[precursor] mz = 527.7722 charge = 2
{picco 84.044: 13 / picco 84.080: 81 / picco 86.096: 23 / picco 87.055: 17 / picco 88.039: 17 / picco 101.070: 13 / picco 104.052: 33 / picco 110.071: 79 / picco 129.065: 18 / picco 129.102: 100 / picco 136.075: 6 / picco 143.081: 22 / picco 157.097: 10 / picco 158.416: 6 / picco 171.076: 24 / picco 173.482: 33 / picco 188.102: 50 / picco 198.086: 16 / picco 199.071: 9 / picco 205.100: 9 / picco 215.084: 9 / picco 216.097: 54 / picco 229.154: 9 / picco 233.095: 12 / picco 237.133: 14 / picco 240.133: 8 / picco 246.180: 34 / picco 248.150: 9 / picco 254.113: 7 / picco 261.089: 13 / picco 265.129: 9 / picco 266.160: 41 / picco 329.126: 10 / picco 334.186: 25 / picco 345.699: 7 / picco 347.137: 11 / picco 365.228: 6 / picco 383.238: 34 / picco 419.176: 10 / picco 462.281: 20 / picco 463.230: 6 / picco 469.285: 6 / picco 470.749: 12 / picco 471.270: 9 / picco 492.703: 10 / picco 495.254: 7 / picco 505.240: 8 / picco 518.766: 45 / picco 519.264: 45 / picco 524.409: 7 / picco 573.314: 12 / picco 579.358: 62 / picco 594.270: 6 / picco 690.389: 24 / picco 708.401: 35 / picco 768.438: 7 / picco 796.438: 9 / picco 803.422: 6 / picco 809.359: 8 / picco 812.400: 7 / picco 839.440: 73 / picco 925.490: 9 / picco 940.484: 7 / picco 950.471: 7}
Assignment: NTMEPVHKV, probability 0.99
Modifications: none | Calculated mass: 1053.5277 Da | Error: +2.0 ppm | Matched intensity: 69% | Protein's organism: Homo sapiens
Annotated peaks:
imm E-H2O 84.04
imm K-NH3 84.08
a1 87.06
imm M 104.05
imm H 110.07
a2 188.10
b2-H2O 198.09
b2-NH3 199.07
int(TM-CO) 205.10
int(TM-H2O) 215.08
b2 216.10
y2-NH3 229.15
int(TM) 233.10
int(VH) 237.13
y2 246.18
int(ME) 261.09
int(HK) 266.16
b3-H2O 329.13
int(PVH) 334.19
y6-H2O 2+ 345.70
b3 347.14
y3-H2O 365.23
y3 383.24
int(PVHK) 462.28
int(EPVH) 463.23
y8 2+ 470.75
prec-H2O 2+ 518.77
prec-H2O 2+ isotope 519.26
y5 579.36
y6-H2O 690.39
y6 708.40
b7 809.36
y7 839.44
y8 940.48

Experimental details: Material from Homo sapiens was analysed. Experimental condition: run type: fraction series; strain: SK-N-MC expressing HLA-A*02:01; material: cells; health: Ewing sarcoma; treatment: interferon gamma; dose: 100 IU/mL; time: 24 h; extract: HLA class I peptides (bb7.2 immunoprecipitation); fraction: 10. Which protease was used? None; the peptides were measured undigested. The measurements used Orbitrap Fusion as the mass spectrometer and HCD for fragmentation.